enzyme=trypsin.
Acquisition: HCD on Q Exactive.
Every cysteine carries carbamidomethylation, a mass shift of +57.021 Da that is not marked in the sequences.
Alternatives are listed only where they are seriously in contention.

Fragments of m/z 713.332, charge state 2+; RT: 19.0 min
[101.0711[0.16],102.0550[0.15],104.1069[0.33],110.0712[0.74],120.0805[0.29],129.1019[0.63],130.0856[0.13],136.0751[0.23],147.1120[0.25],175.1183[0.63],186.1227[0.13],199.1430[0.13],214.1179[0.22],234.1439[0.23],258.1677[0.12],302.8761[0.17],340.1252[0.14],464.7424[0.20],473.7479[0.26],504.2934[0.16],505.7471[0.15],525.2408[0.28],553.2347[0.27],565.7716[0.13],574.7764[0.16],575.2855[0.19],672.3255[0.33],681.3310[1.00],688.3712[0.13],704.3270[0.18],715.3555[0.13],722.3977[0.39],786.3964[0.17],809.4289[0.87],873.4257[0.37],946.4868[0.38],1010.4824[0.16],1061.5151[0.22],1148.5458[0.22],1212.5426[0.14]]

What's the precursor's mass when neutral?
From (m/z − 1.00728) × 2 we get 1424.649 Da.

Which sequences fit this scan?
GGVSDHSAFM[Oxidation]FVR
Probability correct: 0.99
Also possible: n/a

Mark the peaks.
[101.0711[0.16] [?],102.0550[0.15] [?],104.1069[0.33] [?],110.0712[0.74] [imm. H],120.0805[0.29] [imm. F],129.1019[0.63] [?],130.0856[0.13] [?],136.0751[0.23] [?],147.1120[0.25] [?],175.1183[0.63] [y1],186.1227[0.13] [a3],199.1430[0.13] [?],214.1179[0.22] [b3],234.1439[0.23] [?],258.1677[0.12] [?],302.8761[0.17] [?],340.1252[0.14] [internal-SDH],464.7424[0.20] [?],473.7479[0.26] [y8-CH4SO(2+)],504.2934[0.16] [y4-CH4SO],505.7471[0.15] [y8(2+)],525.2408[0.28] [a6],553.2347[0.27] [b6],565.7716[0.13] [?],574.7764[0.16] [?],575.2855[0.19] [?],672.3255[0.33] [?],681.3310[1.00] [precursor-CH4SO(2+)],688.3712[0.13] [?],704.3270[0.18] [precursor-H2O(2+)],715.3555[0.13] [y5],722.3977[0.39] [y6-CH4SO],786.3964[0.17] [y6],809.4289[0.87] [y7-CH4SO],873.4257[0.37] [y7],946.4868[0.38] [y8-CH4SO],1010.4824[0.16] [y8],1061.5151[0.22] [y9-CH4SO],1148.5458[0.22] [y10-CH4SO],1212.5426[0.14] [y10]]

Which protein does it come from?
Myomesin 2 (Myom2, Q14BI5), residues 361 to 373.